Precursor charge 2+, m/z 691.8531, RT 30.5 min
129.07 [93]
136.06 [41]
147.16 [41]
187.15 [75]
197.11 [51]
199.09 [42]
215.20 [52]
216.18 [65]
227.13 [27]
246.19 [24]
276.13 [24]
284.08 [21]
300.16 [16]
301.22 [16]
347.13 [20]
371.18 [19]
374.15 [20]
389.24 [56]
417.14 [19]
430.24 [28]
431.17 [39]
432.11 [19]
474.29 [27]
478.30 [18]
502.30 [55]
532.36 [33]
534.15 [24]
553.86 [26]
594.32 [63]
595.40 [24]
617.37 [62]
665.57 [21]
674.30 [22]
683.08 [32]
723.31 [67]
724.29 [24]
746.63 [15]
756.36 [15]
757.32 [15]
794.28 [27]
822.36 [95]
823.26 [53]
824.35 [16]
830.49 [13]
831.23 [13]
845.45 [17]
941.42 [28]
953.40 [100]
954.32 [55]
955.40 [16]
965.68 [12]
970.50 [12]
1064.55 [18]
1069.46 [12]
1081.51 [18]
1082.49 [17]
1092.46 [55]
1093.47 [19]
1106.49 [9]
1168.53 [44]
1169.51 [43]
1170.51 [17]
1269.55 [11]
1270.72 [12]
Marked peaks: 147.16 y1 | 246.19 y2 | 374.15 y3 | 431.17 y4 | 594.32 y5 | 723.31 y6 | 822.36 y7 | 953.40 y8 | 1081.51 y9 | 1168.53 y10 | 1269.55 y11 | 215.20 b2 | 430.24 b4 | 129.07 y1-H2O | 197.11 b2-H2O | 284.08 b3-H2O | 187.15 a2 | 683.08 parent-H2O++ | 136.06 immonium Y | 595.40 y5 isotope | 724.29 y6 isotope | 823.26 y7 isotope | 954.32 y8 isotope
Ranked matches:
1. LTSQMVEYGQVK (prob. 99%)
Modifications: none
Molecular formula: C60H99N15O20S
Theoretical neutral mass: 1381.6912 Da
Precursor error: +0.4 ppm
Share of listed intensity explained: 51%
Backbone bonds with an ion: 11 of 11
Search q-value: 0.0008
Measured neutral mass: 1381.692 Da
Residues the ladder does not order: none

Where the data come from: Protein digestion was performed with trypsin. Acquired on Orbitrap Fusion with HCD. Fragment m/z values are accurate only to about 0.5.